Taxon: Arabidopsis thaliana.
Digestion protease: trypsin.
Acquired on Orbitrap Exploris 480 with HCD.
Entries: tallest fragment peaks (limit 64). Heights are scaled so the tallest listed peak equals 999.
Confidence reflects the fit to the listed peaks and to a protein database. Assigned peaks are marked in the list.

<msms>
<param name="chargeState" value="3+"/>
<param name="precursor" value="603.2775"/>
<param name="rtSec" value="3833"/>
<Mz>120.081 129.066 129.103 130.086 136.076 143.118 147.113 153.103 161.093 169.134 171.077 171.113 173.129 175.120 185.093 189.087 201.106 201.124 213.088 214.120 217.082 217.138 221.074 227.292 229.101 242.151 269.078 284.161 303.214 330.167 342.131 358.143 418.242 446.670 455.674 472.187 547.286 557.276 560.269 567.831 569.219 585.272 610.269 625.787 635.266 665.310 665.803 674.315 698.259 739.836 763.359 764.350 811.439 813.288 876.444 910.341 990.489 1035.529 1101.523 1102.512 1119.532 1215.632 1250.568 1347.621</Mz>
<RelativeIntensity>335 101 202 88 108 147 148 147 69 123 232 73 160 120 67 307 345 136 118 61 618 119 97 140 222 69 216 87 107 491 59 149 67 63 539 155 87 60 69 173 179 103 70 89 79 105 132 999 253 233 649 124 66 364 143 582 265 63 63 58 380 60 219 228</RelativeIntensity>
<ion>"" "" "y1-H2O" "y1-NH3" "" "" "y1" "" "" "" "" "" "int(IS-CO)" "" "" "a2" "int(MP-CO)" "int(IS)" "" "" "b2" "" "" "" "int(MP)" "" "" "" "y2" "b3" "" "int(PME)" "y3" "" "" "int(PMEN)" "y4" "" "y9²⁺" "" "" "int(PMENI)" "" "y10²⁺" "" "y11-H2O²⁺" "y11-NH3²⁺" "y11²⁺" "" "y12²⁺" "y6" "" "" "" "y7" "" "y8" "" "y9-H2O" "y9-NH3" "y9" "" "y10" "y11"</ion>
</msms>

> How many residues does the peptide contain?
A total of 15 residues.

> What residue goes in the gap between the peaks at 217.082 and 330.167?
Subtraction gives 113.085, which matches the residue mass of leucine or isoleucine (L/I) (113.084).

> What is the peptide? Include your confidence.
TDLMPMENISEEDRK
Estimated confidence: fairly high, 85%
Also possible: TDLMPMENLSEEDRK [very low, 10%]

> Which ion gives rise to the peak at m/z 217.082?
The signal at m/z 217.082 is annotated b2: the first 2 residues (TD), charge 1+.

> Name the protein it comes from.
Nucleolar GTP-binding protein 1 (At1g50920, Q9C6I8), residues 291 to 305; number of other genes with the same peptide: 5.